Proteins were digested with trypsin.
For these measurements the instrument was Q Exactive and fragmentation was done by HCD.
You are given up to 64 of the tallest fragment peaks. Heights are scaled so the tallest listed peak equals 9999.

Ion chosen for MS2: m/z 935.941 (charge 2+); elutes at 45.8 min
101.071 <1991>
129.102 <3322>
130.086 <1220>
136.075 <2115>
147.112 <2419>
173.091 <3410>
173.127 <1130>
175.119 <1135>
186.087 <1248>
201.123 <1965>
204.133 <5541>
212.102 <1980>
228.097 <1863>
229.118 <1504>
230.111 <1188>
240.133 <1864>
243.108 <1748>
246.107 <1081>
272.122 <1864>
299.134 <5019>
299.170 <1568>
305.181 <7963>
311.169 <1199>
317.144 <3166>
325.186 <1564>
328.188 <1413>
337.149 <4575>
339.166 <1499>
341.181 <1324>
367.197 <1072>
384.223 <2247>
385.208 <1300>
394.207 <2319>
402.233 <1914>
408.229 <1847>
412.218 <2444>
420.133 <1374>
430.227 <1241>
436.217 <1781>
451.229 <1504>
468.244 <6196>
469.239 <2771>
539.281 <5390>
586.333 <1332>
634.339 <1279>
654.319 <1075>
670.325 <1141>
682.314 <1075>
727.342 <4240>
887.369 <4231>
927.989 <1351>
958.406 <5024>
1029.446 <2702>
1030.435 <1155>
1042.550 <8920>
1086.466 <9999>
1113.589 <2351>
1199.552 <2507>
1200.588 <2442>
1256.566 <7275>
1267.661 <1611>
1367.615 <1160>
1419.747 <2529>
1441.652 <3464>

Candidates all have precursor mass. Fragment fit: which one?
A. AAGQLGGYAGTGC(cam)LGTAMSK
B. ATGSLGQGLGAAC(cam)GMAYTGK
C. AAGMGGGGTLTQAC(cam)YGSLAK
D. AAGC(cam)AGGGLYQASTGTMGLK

ATGSLGQGLGAAC(cam)GMAYTGK (B).

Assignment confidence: firm
Interpreted peaks: imm(Q) (101.071) | y1-H2O (129.102) | y1-NH3 (130.086) | imm(Y) (136.075) | y1 (147.112) | b2 (173.091) | int(SL-CO) (173.127) | int(GQ) (186.087) | int(SL) (201.123) | y2 (204.133) | b3-H2O (212.102) | int(TGS-H2O) (228.097) | b3 (230.111) | int(GQG) (243.108) | int(TGS) (246.107) | b4-H2O (299.134) | int(LGQ) (299.170) | y3 (305.181) | b4 (317.144) | a5 (402.233) | b5-H2O (412.218) | int(AC(cam)GM) (420.133) | b5 (430.227) | y4 (468.244) | b6-H2O (469.239) | y5 (539.281) | b8-H2O (654.319) | y6 (670.325) | y7 (727.342) | y8 (887.369) | y9 (958.406) | y10 (1029.446) | y11 (1086.466) | y12 (1199.552) | y13 (1256.566) | y14-NH3 (1367.615) | y15 (1441.652)